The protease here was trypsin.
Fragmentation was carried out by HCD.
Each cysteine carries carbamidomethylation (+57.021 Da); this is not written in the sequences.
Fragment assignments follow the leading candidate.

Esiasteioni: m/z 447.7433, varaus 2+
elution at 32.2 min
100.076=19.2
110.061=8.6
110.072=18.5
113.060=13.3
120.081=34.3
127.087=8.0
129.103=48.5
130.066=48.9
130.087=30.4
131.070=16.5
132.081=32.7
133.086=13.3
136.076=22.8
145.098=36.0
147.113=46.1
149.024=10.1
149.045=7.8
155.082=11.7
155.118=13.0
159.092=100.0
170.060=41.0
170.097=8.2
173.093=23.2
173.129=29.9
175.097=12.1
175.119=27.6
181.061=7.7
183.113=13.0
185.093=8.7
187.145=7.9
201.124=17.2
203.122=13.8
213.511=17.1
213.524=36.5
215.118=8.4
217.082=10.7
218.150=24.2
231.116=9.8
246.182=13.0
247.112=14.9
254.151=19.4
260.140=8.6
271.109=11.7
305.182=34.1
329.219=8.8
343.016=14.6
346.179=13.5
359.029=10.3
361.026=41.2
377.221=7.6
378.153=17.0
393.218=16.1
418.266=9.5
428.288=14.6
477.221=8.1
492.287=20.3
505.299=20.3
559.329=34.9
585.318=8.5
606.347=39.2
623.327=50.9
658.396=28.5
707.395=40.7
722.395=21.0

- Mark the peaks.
  147.113 y1, 246.182 y2, 393.218 y3, 492.287 y4, 623.327 y5, 722.395 y6, 173.093 b2, 129.103 y1-H2O, 130.087 y1-NH3, 329.219 y3-CH4SO, 428.288 y4-CH4SO, 559.329 y5-CH4SO, 658.396 y6-CH4SO, 155.082 b2-H2O, 254.151 b3-H2O, 145.098 a2, 346.179 int(VM[Oxidation]V), 378.153 int(MVM[Oxidation]), 477.221 int(VMVM[Oxidation])

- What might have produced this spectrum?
  ATVMVM[Oxidation]VK
How sure: 98%
Not ruled out: none close